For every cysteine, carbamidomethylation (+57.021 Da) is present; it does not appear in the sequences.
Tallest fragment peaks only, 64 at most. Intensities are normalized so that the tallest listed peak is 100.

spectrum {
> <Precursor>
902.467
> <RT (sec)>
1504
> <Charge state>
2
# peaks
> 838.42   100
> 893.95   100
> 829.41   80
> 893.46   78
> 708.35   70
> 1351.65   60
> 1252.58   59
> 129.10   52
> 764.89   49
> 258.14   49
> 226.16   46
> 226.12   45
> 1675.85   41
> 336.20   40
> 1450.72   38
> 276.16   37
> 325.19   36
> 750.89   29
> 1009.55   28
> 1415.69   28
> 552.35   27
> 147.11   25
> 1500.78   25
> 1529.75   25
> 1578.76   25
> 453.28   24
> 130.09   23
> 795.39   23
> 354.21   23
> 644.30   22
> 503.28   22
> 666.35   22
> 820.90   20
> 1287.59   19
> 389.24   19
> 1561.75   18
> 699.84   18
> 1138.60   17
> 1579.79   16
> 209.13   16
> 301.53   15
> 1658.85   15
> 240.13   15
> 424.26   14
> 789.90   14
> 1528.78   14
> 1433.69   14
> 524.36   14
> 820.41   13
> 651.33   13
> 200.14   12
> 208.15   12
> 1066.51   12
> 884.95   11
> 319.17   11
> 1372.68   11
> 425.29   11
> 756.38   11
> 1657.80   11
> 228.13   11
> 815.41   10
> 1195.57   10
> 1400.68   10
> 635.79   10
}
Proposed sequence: KPQVVGERDEYNIEK (confidence 99%)
Molecular formula: C78H126N22O27 | Calculated mass: 1802.9163 Da | Matched intensity: 85% | Cleavages seen: 13 of 14 | Observed mass: 1802.919 Da | Residues whose order the peaks leave open: R8-D9
Peak assignments:
129.10	y1-18
130.09	y1-17
147.11	y1
200.14	internal-QV-28
208.15	b2-18
209.13	b2-17
226.12	internal-PQ
226.16	b2
228.13	internal-QV
258.14	y2-18
276.16	y2
325.19	internal-PQV
336.20	b3-18
354.21	b3
389.24	y3
424.26	internal-PQVV
425.29	a4
453.28	b4
503.28	y4
552.35	b5
651.33	b11(2+)
666.35	y5
699.84	b12-17(2+)
708.35	b12(2+)
756.38	b13-17(2+)
764.89	b13(2+)
789.90	y13(2+)
795.39	y6
820.41	b14-18(2+)
820.90	b14-17(2+)
829.41	b14(2+)
838.42	y14(2+)
893.46	p-18(2+)
893.95	p-17(2+)
1009.55	b9
1066.51	y8
1138.60	b10
1195.57	y9
1252.58	y10
1351.65	y11
1415.69	b12
1433.69	y12-17
1450.72	y12
1500.78	a13
1528.78	b13
1561.75	y13-17
1675.85	y14

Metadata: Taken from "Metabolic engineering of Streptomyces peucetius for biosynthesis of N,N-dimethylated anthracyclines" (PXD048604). Sample origin: Streptomyces peucetius subsp. caesius. Proteolysis: trypsin. The spectra come from Q Exactive HF, and fragmentation was by HCD.